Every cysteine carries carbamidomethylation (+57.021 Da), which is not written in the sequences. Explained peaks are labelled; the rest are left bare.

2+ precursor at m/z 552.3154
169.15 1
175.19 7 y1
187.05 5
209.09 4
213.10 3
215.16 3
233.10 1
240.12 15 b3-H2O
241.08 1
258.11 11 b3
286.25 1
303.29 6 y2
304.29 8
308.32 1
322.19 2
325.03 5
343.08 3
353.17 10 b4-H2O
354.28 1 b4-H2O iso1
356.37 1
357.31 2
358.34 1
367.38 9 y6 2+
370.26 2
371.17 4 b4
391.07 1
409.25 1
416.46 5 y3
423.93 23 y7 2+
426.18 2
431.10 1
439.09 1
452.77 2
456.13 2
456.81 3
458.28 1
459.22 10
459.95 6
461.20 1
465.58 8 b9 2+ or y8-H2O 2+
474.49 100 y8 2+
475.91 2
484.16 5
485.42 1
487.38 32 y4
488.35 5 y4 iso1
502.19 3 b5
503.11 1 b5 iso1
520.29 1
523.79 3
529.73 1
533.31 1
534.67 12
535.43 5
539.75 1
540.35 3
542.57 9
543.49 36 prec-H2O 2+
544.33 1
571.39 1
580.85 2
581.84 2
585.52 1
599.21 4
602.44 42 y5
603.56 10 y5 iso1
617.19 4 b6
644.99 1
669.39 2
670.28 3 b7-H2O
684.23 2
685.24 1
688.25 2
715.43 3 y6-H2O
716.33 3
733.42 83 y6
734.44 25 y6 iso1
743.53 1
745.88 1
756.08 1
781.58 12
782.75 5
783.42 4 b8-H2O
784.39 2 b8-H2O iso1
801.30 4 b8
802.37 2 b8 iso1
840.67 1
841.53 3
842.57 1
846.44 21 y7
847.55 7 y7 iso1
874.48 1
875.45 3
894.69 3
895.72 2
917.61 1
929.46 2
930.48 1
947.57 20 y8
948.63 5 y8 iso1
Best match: GVTIMDALKR
Estimated probability: 0.99
Modifications: none; Formula: C47H86N14O14S; Precursor mass error: -0.6 ppm; Matched intensity: 73%; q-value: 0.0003

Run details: Sample origin: Oryza sativa. Recorded for this sample: material: undifferentiated cultured cells; extract: tryptic digest. The enzyme used for digestion was trypsin. Measurements were performed with LTQ Orbitrap as the instrument. Fragment masses are of low resolution, good to about 0.5 m/z.